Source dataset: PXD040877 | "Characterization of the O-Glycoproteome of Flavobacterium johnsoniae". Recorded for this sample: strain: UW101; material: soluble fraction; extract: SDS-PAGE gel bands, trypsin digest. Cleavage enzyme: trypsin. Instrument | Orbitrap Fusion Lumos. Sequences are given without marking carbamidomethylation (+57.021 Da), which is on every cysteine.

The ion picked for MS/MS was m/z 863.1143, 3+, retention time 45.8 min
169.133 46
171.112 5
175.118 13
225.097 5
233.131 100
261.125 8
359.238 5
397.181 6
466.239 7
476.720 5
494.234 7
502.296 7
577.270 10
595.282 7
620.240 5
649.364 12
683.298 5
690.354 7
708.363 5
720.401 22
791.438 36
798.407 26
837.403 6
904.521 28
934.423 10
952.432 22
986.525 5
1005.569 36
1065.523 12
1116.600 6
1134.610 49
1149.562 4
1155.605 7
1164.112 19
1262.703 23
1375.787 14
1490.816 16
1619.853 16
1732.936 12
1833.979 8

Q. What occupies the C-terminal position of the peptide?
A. Arginine, symbol R.

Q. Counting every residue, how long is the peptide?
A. Its length is 23 residues.

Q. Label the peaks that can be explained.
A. {"y1 +R": 175.118, "y3 +AI": 359.238, "y4 +E[Methyl]": 502.296, "y5 +F": 649.364, "y6 +A": 720.401, "y7 +A": 791.438, "y8 +L": 904.521, "y9 +T": 1005.569, "y10 +E": 1134.610, "y11 +K": 1262.703, "y12 +I": 1375.787, "y13 +D": 1490.816, "y14 +E": 1619.853, "y15 +L": 1732.936, "y16 +T": 1833.979, "y21++": 1164.112, "b2 +M[Oxidation]I": 261.125, "y10-H2O": 1116.600, "y21-NH3++": 1155.605, "b7-CH4SO": 690.354, "a2": 233.131, "int SH": 225.097, "int TASH": 397.181, "int PTASH": 494.234, "int PTASHT": 595.282}

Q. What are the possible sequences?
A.
* M[Oxidation]IPTASHTLEDIKETLAAFE[Methyl]AIR (prob. 0.90)

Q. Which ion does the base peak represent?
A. That's a2 at m/z 233.131, in other words the first 2 residues (MI), charge 1+, minus CO.

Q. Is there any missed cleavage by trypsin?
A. The number of missed sites is 1: after K13.

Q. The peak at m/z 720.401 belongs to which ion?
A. Assignment for m/z 720.401: y6, i.e. the last 6 residues (AFEAIR), charge 1+.